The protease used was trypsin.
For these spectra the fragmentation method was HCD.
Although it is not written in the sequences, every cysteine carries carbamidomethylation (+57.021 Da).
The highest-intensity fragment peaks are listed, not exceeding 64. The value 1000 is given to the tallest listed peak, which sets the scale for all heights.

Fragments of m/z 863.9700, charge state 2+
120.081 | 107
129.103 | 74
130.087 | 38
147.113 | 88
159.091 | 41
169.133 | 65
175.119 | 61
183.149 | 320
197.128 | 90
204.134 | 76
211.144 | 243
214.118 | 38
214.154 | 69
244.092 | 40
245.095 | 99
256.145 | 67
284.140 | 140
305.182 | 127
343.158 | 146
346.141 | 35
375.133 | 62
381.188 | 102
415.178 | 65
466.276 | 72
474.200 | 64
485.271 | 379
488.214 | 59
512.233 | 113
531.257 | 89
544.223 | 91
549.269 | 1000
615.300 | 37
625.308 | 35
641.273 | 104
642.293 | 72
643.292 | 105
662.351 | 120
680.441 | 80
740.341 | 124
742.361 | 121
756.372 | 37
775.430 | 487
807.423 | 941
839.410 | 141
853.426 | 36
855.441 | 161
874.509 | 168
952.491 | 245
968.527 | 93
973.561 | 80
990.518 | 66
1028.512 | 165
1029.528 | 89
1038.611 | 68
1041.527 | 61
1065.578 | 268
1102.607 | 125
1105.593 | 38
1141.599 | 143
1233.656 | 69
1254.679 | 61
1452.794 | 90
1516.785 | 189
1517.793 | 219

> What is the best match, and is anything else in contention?
* IPPWMEVVLIPM[+15.9949]TGK (near certain)

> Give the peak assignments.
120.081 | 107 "?"
129.103 | 74 "y1-H2O"
130.087 | 38 "y1-NH3"
147.113 | 88 "y1"
159.091 | 41 "W immonium"
169.133 | 65 "?"
175.119 | 61 "?"
183.149 | 320 "a2"
197.128 | 90 "?"
204.134 | 76 "y2"
211.144 | 243 "b2"
214.118 | 38 "?"
214.154 | 69 "?"
244.092 | 40 "?"
245.095 | 99 "int. PM[+15.9949]"
256.145 | 67 "int. PW-CO"
284.140 | 140 "int. PW"
305.182 | 127 "y3"
343.158 | 146 "?"
346.141 | 35 "int. PM[+15.9949]T"
375.133 | 62 "?"
381.188 | 102 "?"
415.178 | 65 "int. PWM"
466.276 | 72 "?"
474.200 | 64 "?"
485.271 | 379 "y5-CH4SO"
488.214 | 59 "?"
512.233 | 113 "int. PPWM"
531.257 | 89 "y5-H2O"
544.223 | 91 "int. PWME"
549.269 | 1000 "y5"
615.300 | 37 "?"
625.308 | 35 "b5"
641.273 | 104 "int. PPWME"
642.293 | 72 "?"
643.292 | 105 "int. PWMEV"
662.351 | 120 "y6"
680.441 | 80 "?"
740.341 | 124 "int. PPWMEV"
742.361 | 121 "int. PWMEVV"
756.372 | 37 "?"
775.430 | 487 "y7"
807.423 | 941 "y14++"
839.410 | 141 "?"
853.426 | 36 "b7"
855.441 | 161 "?"
874.509 | 168 "y8"
952.491 | 245 "b8"
968.527 | 93 "?"
973.561 | 80 "?"
990.518 | 66 "?"
1028.512 | 165 "?"
1029.528 | 89 "?"
1038.611 | 68 "y10-CH4SO"
1041.527 | 61 "?"
1065.578 | 268 "b9"
1102.607 | 125 "y10"
1105.593 | 38 "?"
1141.599 | 143 "?"
1233.656 | 69 "y11"
1254.679 | 61 "?"
1452.794 | 90 "y13-CH4SO"
1516.785 | 189 "y13"
1517.793 | 219 "y13 isotope"

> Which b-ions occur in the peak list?
b2, b5, b7, b8 and b9.

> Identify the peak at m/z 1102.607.
Peak at m/z 1102.607, assigned y10: the last 10 residues (EVVLIPMTGK), charge 1+.

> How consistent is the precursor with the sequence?
The calculated value is m/z 863.9672, and the resulting error is +3.3 ppm.